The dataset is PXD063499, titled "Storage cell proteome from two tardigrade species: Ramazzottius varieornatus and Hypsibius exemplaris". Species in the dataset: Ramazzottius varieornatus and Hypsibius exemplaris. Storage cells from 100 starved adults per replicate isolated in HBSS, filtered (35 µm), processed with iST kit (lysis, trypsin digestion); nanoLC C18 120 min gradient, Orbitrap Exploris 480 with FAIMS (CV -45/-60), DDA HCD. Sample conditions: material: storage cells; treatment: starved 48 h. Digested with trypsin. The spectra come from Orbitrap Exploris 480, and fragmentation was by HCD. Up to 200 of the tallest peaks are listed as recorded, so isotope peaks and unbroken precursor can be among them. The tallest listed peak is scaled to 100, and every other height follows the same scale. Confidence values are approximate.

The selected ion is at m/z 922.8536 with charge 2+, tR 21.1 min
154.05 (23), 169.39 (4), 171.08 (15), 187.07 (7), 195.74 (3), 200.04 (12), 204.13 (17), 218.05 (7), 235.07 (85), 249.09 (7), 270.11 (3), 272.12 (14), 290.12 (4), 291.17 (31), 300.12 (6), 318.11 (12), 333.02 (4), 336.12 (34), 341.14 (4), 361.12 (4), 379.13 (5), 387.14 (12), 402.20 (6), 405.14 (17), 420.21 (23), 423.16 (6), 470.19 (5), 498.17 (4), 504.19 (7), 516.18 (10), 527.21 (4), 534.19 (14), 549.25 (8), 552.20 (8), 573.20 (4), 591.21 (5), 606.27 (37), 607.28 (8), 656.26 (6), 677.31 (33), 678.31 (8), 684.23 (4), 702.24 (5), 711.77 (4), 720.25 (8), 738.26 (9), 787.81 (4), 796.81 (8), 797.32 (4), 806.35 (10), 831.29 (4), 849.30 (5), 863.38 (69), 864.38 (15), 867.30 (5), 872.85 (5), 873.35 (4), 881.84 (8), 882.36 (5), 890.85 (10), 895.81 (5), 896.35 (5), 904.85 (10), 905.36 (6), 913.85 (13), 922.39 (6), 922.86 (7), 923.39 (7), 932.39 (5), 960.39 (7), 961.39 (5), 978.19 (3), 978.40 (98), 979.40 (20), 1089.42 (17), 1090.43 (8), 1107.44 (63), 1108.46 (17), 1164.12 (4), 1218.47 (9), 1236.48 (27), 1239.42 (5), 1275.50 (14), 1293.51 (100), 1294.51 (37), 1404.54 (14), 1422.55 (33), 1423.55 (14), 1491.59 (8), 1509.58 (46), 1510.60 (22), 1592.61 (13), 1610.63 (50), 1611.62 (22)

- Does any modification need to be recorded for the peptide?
  Yes. What should be reported: oxidation on M2.

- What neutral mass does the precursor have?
  First m/z − 1.00728, then × 2: 1843.693 Da.

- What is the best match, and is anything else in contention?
  #1 SM[+15.9949]TSEGEEDGEAGEESGK	0.99

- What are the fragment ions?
  204.13: y2 +GK
291.17: y3 +S
420.21: y4 +E
549.25: y5 +E
606.27: y6 +G
677.31: y7 +A
806.35: y8 +E
863.38: y9 +G
978.40: y10 +D
1107.44: y11 +E
1236.48: y12 +E
1293.51: y13 +G
1422.55: y14 +E
711.77: y14++
1509.58: y15 +S
1610.63: y16 +T
235.07: b2 +SM[+15.9949]
336.12: b3 +T
423.16: b4 +S
552.20: b5 +E
738.26: b7 +GE
867.30: b8 +E
402.20: y4-H2O
960.39: y10-H2O
1089.42: y11-H2O
1218.47: y12-H2O
1275.50: y13-H2O
1404.54: y14-H2O
1491.59: y15-H2O
1592.61: y16-H2O
796.81: y16-H2O++
171.08: b2-CH4SO
272.12: b3-CH4SO
318.11: b3-H2O
405.14: b4-H2O
534.19: b5-H2O
591.21: b6-H2O
720.25: b7-H2O
849.30: b8-H2O
890.85: p-CH4SO++
913.85: p-H2O++
922.86: p++
187.07: internal EG
249.09: internal M[+15.9949]T
607.28: y6 13C
678.31: y7 13C
864.38: y9 13C
979.40: y10 13C
1090.43: y11-H2O 13C
1294.51: y13 13C
1423.55: y14 13C

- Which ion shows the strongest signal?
  The ion at m/z 1293.51 is y13, corresponding to the last 13 residues (GEEDGEAGEESGK), charge 1+.